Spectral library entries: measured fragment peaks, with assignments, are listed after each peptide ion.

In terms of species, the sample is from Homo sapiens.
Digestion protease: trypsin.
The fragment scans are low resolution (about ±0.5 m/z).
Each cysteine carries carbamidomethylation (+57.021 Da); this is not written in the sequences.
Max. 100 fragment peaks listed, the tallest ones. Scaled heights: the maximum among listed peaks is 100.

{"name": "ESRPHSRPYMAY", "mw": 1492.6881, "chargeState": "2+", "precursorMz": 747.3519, "data": [[129.0, 4], [136.1, 4, "Y immonium"], [158.1, 2], [175.1, 4], [182.1, 5, "y1"], [203.1, 7], [216.0, 4], [227.2, 5], [233.1, 3], [244.1, 3], [253.2, 5, "y2"], [261.1, 4], [338.1, 3], [345.2, 3, "a3"], [355.1, 3, "b3-H2O"], [356.2, 3], [373.1, 27, "b3"], [374.1, 3, "b3 isotope"], [392.2, 3], [408.2, 3], [417.3, 9], [425.7, 4], [426.1, 3], [463.1, 4], [465.8, 4], [471.0, 2], [512.7, 2], [524.1, 2], [524.5, 2], [533.2, 13], [533.7, 4], [534.3, 3], [538.3, 6], [547.2, 13, "y4"], [547.8, 8], [561.2, 8], [561.7, 3], [574.8, 2], [590.2, 4, "b5-NH3"], [598.7, 4], [600.3, 2], [601.2, 5], [603.7, 5], [607.4, 9, "b5"], [612.7, 9], [613.2, 5], [621.2, 4], [621.8, 3], [630.2, 3], [630.6, 3], [634.3, 3], [639.2, 5], [639.7, 4], [640.2, 3], [642.5, 3], [642.9, 3], [643.4, 2], [644.2, 5, "y5"], [648.2, 8], [648.8, 7], [656.7, 11, "b11++"], [657.3, 9], [664.3, 3], [664.6, 3], [665.7, 32], [666.2, 18, "a6"], [670.4, 2], [673.8, 2], [674.3, 6], [682.8, 56, "y11++"], [683.4, 36], [717.7, 2], [718.1, 3], [726.0, 5], [729.1, 2], [729.6, 11], [730.0, 4], [730.3, 10], [732.3, 3], [732.8, 2], [738.2, 38, "precursor-H2O++"], [738.9, 100], [808.3, 4], [830.3, 2], [833.2, 7], [834.1, 2], [850.3, 6, "b7"], [876.6, 3], [887.4, 5, "y7"], [888.2, 3, "y7 isotope"], [940.3, 4], [941.2, 3], [995.8, 2], [1005.4, 3], [1024.3, 3], [1093.5, 3, "b9-NH3"], [1094.4, 2, "b9-NH3 isotope"], [1121.4, 36, "y9"], [1122.4, 22, "y9 isotope"], [1224.5, 3, "b10-NH3"]]}
Probability correct: 0.99

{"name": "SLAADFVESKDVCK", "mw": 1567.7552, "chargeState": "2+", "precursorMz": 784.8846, "data": [[129.1, 100, "y1-H2O"], [130.1, 28], [136.0, 43], [147.1, 62, "y1"], [173.1, 75, "a2"], [175.1, 15], [185.0, 28], [186.0, 16], [187.1, 35], [197.1, 15], [199.1, 15], [201.1, 67, "b2"], [211.1, 14], [212.2, 15], [213.0, 14], [215.1, 20], [216.1, 14], [226.2, 16], [227.1, 31], [228.1, 18], [237.0, 14], [242.2, 14], [244.0, 20, "a3"], [246.1, 35], [256.1, 17], [258.1, 30], [260.1, 26], [261.9, 18], [272.1, 89, "b3"], [273.1, 15], [276.1, 18], [280.0, 14], [300.1, 15], [307.0, 22, "y2"], [312.2, 15], [325.1, 15, "b4-H2O"], [327.2, 15], [334.1, 15], [343.1, 23, "b4"], [357.1, 14], [358.1, 15], [371.1, 40], [372.1, 23], [399.1, 18], [406.1, 17, "y3"], [426.1, 14], [440.2, 20, "b5-H2O"], [441.1, 28], [442.1, 20], [458.2, 17, "b5"], [461.1, 14], [468.2, 14], [527.2, 17], [532.1, 15], [542.2, 21], [544.1, 15], [556.0, 14], [589.2, 13], [598.7, 16], [648.3, 13], [649.2, 41, "y5 or y11++"], [649.8, 15], [650.3, 22], [663.1, 26], [668.2, 14], [668.6, 14], [685.4, 21], [706.3, 16], [712.2, 23], [719.3, 15, "y6-NH3"], [736.4, 17, "y6"], [737.3, 14], [767.3, 16], [776.2, 15], [776.7, 26], [779.1, 14], [795.8, 15], [807.5, 15], [865.3, 37, "y7"], [919.3, 16], [920.4, 15], [927.4, 25], [937.4, 13], [964.4, 28, "y8"], [965.4, 18, "y8 isotope"], [974.9, 17], [979.0, 13], [986.3, 13], [1002.3, 17], [1069.5, 38], [1070.6, 14], [1083.5, 59], [1111.5, 26, "y9"], [1112.5, 16, "y9 isotope"], [1226.4, 25, "y10"], [1244.5, 14, "b12-H2O"], [1297.6, 31, "y11"], [1311.6, 23], [1325.6, 68], [1424.7, 16]]}
Probability correct: 0.99